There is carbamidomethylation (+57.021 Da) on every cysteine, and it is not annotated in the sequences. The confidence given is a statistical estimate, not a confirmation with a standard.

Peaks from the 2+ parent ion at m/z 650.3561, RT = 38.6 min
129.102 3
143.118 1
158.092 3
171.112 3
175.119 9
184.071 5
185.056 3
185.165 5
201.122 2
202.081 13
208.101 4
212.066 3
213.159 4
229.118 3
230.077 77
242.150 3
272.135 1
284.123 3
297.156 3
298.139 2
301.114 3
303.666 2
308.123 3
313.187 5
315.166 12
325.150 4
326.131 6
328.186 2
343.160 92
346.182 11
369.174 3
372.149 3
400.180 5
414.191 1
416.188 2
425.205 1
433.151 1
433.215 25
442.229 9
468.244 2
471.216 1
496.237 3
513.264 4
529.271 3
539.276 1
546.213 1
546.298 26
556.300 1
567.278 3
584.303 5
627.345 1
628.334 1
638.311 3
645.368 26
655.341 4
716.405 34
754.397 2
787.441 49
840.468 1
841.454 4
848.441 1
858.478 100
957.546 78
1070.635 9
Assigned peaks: y1 +R at 175.12 | y3 +GN at 346.18 | y4 +S at 433.22 | y5 +L at 546.30 | y6 +V at 645.37 | y7 +A at 716.41 | y8 +A at 787.44 | y9 +A at 858.48 | y10 +V at 957.55 | y11 +I at 1070.64 | b2 +ND at 230.08 | b3 +I at 343.16 | b4 +V at 442.23 | b5 +A at 513.26 | b6 +A at 584.30 | b7 +A at 655.34 | y1-NH3 at 158.09 | y2-NH3 at 272.14 | y4-NH3 at 416.19 | y5-NH3 at 529.27 | y6-NH3 at 628.33 | y9-H2O at 840.47 | y9-NH3 at 841.45 | b2-H2O at 212.07 | b3-H2O at 325.15 | b3-NH3 at 326.13 | b4-NH3 at 425.21 | b5-NH3 at 496.24 | b6-NH3 at 567.28 | b7-NH3 at 638.31 | a2 at 202.08 | a3 at 315.17 | a7 at 627.35 | int. VA-CO at 143.12 | int. VA at 171.11 | int. IV-CO at 185.17 | int. LS at 201.12 | int. IV at 213.16 | int. DI at 229.12 | int. VAA at 242.15 | int. VAAA at 313.19 | int. DIV at 328.19
Suggested sequence: NDIVAAAVLSGNR
Confidence: 50%
Runners-up: NDLVAAAVLSGNR (50%)

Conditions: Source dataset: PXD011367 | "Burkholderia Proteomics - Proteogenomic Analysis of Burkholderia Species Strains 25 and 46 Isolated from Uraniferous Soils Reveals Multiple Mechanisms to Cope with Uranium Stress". Species of origin: Burkholderia sp. H5.7(2011). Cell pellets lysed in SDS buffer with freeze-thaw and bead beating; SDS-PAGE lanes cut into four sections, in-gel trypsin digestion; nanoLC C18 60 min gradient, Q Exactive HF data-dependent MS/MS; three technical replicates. Proteins were subjected to digestion with trypsin.